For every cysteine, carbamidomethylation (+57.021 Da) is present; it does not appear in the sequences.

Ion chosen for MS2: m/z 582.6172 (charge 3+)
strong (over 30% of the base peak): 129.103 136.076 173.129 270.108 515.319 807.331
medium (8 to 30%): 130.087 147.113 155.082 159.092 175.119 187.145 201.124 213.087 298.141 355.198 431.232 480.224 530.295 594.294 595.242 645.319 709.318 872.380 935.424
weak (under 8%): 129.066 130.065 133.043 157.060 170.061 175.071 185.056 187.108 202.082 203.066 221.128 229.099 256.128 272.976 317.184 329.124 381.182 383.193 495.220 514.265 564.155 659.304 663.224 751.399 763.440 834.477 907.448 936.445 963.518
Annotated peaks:
  175.071 a2
  175.119 y1
  185.056 b2-H2O
  203.066 b2
  270.108 internal GPD
  298.141 b3-H2O
  383.193 internal LGPD
  480.224 y4
  595.242 y5
  659.304 y12++
  807.331 y7
  935.424 y8
Call: DSLLGPDIKPDDSMSR (fairly confident)
Mods: none | Elemental formula: C72H120N20O28S | Share of listed intensity explained: 33% | Cleavages seen: 7 of 15 | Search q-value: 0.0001 | Precursor neutral mass: 1744.830 Da | Residues whose order the peaks leave open: D1-S2, G5-I8, P10-D11, S13-S15
Likely interfering peptide: GADCCVLVYDVNSM(+15.99)K (3+), giving b2 129.066, y1 147.113, y3 381.182, y4 495.220, b5 564.155, y5 594.294, b6 663.224, y6 709.318, y7 872.380

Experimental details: Source organism: Arabidopsis thaliana. Recorded for this sample: strain: Col-0; material: roots; treatment: naphthyl acetic acid; dose: 5 µM; time: 3 days after treatment (17 days growth); medium: 0.3x Murashige and Skoog, 1% sucrose, liquid; extract: anti-GFP co-immunoprecipitation of crosslinked microsomes. The digesting enzyme was trypsin. Data were collected on Q Exactive.